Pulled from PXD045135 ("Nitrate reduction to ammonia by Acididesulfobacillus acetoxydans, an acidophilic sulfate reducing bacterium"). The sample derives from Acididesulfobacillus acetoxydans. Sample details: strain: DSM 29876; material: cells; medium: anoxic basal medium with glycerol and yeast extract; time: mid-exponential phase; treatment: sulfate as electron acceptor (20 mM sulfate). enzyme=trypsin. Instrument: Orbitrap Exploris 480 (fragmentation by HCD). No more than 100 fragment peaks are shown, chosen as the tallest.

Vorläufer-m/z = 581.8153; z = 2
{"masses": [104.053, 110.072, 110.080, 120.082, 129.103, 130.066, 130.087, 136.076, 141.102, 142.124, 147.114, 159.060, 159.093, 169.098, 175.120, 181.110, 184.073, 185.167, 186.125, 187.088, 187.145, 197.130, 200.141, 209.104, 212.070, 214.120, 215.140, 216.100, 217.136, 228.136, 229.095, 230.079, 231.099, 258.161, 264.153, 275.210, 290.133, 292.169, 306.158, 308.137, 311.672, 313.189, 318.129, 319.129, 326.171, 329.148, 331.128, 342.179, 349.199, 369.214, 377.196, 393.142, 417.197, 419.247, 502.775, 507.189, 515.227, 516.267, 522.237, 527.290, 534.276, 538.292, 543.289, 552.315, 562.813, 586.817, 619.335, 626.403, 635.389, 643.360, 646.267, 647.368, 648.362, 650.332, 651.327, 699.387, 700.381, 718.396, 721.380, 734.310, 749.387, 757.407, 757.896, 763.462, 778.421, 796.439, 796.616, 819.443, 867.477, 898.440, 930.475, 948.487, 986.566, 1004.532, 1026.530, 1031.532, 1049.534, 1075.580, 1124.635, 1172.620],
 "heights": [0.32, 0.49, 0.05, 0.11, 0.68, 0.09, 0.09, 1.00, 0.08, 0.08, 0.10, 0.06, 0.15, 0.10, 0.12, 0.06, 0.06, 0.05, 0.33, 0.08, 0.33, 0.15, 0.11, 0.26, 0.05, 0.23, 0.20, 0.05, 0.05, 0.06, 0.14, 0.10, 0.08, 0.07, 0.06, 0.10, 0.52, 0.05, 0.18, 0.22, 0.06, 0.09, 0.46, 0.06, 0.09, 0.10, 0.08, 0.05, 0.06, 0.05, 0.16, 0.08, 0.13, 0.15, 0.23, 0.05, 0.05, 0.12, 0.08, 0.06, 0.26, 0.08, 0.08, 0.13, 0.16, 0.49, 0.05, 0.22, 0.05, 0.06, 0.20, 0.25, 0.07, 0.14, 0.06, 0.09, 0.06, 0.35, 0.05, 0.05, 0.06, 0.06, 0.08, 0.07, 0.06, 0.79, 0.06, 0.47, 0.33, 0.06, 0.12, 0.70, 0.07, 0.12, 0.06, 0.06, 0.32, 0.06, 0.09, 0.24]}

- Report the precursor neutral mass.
  That works out to 1161.616 Da: (m/z − 1.00728) × 2.

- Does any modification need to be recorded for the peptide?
  No reportable modification.

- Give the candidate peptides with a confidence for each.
  ITETAIDMLR
Estimated confidence: almost certain, 99%
Alternative assignments: none

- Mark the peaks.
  [(104.053, "immonium M"), (175.120, "y(1)"), (187.145, "a(2)"), (197.130, "b(2)-H2O"), (215.140, "b(2)"), (326.171, "b(3)-H2O"), (419.247, "y(3)"), (516.267, "b(5)"), (534.276, "y(4)"), (700.381, "y(6)-H2O"), (718.396, "y(6)"), (819.443, "y(7)"), (930.475, "y(8)-H2O"), (948.487, "y(8)"), (1031.532, "y(9)-H2O"), (1049.534, "y(9)")]
Probably mixed in: MWVNDYNNLPAHAPFGGYKK (4+, m/z 581.29): y(1) 147.114, y(2) 275.210, b(2) 318.129, b(3) 417.197, y(5) 552.315, b(5) 646.267, y(6) 699.387, y(7) 796.439, y(8) 867.477, y(9) 1004.532, y(10) 1075.580, y(11) 1172.620